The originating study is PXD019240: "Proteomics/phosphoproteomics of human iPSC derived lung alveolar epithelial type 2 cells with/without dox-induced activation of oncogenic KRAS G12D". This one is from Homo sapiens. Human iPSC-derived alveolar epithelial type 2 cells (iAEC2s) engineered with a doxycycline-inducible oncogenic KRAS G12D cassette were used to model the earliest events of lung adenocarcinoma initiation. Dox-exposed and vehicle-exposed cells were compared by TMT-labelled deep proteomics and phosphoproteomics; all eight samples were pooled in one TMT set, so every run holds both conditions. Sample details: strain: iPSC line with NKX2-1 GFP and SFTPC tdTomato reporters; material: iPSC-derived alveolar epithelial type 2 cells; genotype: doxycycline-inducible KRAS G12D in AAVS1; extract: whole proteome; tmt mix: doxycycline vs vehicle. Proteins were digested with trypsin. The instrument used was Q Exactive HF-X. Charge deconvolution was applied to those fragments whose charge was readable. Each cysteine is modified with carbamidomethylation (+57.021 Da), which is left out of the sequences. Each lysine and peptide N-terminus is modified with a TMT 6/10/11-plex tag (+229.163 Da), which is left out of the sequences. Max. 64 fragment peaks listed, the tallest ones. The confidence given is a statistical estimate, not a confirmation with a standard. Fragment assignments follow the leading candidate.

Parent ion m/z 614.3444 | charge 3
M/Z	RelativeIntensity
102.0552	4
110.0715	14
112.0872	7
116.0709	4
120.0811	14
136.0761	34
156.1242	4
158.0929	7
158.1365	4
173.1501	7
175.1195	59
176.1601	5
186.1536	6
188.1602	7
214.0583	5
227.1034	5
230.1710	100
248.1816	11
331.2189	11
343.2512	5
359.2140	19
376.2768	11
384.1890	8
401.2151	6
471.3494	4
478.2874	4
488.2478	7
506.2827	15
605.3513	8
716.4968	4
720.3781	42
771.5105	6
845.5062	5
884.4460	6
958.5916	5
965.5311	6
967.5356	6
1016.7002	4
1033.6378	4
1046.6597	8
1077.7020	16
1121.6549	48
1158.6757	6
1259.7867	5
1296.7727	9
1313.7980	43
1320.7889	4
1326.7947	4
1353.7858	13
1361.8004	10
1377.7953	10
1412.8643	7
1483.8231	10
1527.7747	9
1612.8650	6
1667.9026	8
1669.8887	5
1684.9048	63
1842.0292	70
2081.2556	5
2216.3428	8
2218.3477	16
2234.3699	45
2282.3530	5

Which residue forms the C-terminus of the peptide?
Arginine, symbol R.

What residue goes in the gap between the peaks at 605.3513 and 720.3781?
Gap of 115.0268 observed, consistent with residue mass 115.0269 for aspartate (D).

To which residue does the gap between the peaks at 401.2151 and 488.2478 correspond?
The difference is 87.0327, which corresponds to serine (S), residue mass 87.0320.

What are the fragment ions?
y1 +R (175.1195); y3 +PE (401.2151); y4 +S (488.2478); y5 +K (845.5062); y6 +L (958.5916); y7 +Y (1121.6549); b1 +E (359.2140); b2 +F (506.2827); b3 +V (605.3513); b4 +D (720.3781); b7 +YLK (1353.7858); y1-NH3 (158.0929); y3-NH3 (384.1890); a1 (331.2189); a2 (478.2874); immonium E (102.0552); immonium R-NH3 (112.0872); immonium F (120.0811); immonium Y (136.0761); tag ion (230.1710)

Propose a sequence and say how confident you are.
EFVDYLKSPER (near certain)

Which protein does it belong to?
Mitochondrial inner membrane m-AAA protease component paraplegin (SPG7, Q9UQ90), residues 323 to 333.